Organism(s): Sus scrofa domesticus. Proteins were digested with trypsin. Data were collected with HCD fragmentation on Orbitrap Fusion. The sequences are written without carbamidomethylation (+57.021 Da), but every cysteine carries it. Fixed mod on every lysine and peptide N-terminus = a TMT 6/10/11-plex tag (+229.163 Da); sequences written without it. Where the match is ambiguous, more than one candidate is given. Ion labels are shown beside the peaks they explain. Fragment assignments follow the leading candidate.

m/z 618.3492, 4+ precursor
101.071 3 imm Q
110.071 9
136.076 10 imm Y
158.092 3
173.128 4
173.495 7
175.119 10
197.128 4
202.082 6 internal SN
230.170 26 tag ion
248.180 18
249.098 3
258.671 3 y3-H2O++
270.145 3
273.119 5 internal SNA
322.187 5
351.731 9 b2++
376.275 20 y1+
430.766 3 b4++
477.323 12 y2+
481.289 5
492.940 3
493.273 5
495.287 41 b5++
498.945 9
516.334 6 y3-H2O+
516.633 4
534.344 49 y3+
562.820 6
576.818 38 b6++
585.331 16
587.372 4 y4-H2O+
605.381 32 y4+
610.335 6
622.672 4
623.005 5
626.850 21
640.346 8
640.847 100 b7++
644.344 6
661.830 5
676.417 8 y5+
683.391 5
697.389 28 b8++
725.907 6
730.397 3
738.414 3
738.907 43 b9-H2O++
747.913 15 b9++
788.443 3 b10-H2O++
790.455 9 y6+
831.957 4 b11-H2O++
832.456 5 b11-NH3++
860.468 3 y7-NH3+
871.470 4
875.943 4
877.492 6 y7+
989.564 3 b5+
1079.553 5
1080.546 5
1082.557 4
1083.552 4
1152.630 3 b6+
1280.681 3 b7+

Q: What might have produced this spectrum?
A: KDTGEYQITVSNAAGTK - 99%

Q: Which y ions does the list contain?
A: y1, y2, y3, y4, y5, y6 and y7.

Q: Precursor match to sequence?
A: Error in ppm: -0.3 (calculated m/z 618.3494).